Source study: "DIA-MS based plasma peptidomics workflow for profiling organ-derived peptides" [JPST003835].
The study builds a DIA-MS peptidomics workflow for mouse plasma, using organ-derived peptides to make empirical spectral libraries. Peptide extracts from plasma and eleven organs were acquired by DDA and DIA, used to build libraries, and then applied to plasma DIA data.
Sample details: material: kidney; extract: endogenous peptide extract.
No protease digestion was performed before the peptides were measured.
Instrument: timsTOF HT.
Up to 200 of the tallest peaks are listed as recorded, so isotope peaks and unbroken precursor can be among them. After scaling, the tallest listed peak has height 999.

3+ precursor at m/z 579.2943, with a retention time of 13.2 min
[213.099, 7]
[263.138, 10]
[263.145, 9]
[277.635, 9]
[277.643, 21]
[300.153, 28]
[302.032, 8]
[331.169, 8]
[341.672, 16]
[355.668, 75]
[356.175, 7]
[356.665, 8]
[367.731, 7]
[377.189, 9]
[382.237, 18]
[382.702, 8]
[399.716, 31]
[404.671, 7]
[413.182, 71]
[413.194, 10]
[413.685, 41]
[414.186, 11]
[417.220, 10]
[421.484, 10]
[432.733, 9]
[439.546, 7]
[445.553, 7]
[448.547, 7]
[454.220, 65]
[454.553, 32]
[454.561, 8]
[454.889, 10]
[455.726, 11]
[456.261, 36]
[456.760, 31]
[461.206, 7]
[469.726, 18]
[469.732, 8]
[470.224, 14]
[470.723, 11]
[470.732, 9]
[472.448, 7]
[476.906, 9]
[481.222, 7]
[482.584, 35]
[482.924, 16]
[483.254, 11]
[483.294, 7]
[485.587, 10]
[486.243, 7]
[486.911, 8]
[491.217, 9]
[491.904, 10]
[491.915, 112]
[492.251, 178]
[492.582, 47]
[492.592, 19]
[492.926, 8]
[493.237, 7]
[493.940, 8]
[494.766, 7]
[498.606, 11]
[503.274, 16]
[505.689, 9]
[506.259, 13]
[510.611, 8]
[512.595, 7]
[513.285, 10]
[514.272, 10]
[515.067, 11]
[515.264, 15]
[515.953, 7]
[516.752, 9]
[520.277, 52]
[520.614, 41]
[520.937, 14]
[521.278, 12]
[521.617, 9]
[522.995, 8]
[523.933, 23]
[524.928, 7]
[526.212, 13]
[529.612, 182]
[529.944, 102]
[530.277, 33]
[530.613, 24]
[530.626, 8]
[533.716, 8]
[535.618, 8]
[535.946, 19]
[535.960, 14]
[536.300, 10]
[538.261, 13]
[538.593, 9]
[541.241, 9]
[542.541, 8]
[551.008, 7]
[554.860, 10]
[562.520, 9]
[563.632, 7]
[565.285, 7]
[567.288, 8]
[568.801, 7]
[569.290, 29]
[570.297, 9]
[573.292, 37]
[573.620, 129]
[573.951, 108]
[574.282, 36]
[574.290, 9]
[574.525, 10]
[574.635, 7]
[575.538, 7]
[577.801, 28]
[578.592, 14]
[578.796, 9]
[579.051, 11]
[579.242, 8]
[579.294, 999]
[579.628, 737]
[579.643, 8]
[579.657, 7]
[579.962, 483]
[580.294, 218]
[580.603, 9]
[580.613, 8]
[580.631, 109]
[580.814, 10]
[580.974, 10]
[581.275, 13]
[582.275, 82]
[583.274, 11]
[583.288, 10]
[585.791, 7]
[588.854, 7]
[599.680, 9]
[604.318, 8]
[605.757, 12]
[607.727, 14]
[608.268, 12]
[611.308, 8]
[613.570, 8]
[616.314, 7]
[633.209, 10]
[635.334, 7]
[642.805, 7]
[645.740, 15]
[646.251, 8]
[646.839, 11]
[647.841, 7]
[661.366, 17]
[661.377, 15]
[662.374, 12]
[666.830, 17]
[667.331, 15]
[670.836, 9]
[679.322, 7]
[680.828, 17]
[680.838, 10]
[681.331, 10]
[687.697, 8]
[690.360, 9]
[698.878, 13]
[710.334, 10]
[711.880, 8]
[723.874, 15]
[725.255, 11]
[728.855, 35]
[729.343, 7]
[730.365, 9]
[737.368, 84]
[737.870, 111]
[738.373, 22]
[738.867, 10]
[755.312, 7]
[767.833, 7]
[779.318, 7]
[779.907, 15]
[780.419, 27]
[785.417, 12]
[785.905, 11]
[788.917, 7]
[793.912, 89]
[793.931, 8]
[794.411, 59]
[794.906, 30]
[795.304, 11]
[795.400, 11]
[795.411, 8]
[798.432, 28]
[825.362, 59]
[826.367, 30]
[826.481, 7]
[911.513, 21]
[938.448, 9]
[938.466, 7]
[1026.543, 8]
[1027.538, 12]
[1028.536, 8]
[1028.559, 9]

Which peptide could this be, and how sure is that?
SSRNHQDLHRELLM
Confidence in the match: firm, 99%

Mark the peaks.
263.145: y2 | 331.169: b3 | 355.668: b6²⁺ | 399.716: y6²⁺ | 404.671: b7-NH3²⁺ | 413.182: b7²⁺ | 413.685: b7²⁺ iso1 | 414.186: b7²⁺ iso2 | 456.261: y7²⁺ | 456.760: y7²⁺ iso1 | 461.206: b8-NH3²⁺ | 469.726: b8²⁺ | 470.224: b8²⁺ iso1 | 470.723: b8²⁺ iso2 | 538.261: b9²⁺ | 568.801: y9-H2O²⁺ | 569.290: y9-NH3²⁺ | 573.292: p-H2O³⁺ | 573.620: p-NH3³⁺ | 573.951: p-NH3³⁺ iso1 | 574.282: p-NH3³⁺ iso2 | 574.290: p-NH3³⁺ iso2 | 579.294: p³⁺ | 579.628: p³⁺ iso1 | 579.962: p³⁺ iso2 | 580.294: p³⁺ iso3 | 582.275: b5 | 583.274: b5 iso1 | 616.314: b10²⁺ | 661.366: y5 | 662.374: y5 iso1 | 680.828: b11²⁺ | 681.331: b11²⁺ iso1 | 710.334: b6 | 728.855: b12-NH3²⁺ | 737.368: b12²⁺ | 737.870: b12²⁺ iso1 | 738.373: b12²⁺ iso2 | 780.419: y6-H2O | 793.912: b13²⁺ | 794.411: b13²⁺ iso1 | 794.906: b13²⁺ iso2 | 795.411: b13²⁺ iso3 | 798.432: y6 | 825.362: b7 | 826.367: b7 iso1 | 911.513: y7 | 938.448: b8 | 1026.543: y8

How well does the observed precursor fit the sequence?
Since the calculated m/z is 579.2934, the error works out to +1.5 ppm.

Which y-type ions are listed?
y2, y5, y6, y7 and y8.